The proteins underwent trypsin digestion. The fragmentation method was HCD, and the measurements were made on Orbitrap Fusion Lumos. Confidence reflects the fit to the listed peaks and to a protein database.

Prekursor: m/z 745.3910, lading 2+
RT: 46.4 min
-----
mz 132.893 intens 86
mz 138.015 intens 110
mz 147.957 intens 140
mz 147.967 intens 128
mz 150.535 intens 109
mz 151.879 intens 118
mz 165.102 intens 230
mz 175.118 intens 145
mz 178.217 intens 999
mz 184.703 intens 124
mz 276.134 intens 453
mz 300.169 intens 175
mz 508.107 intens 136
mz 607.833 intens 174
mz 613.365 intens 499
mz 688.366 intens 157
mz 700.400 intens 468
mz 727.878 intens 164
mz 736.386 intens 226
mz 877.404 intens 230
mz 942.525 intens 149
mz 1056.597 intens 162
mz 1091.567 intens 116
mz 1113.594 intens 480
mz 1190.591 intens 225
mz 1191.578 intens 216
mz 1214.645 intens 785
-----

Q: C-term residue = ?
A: Arginine (R).

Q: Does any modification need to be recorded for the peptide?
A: Yes, it bears a diglycine remnant of ubiquitin on K6.

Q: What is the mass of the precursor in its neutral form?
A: From (m/z − 1.00728) × 2 we get 1488.767 Da.

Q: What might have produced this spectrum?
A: FQTGNK[+114.0429]SPEVLR 99%

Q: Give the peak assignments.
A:
y(1): 175.12
b(2): 276.13
y(10)++: 607.83
y(5): 613.37
y(6): 700.40
parent-H2O++: 736.39
b(7): 877.40
y(7): 942.53
y(8): 1056.60
y(9): 1113.59
y(10): 1214.65

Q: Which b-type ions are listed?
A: b2 and b7.

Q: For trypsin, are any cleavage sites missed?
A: Zero missed sites.

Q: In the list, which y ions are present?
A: y1, y5, y6, y7, y8, y9 and y10.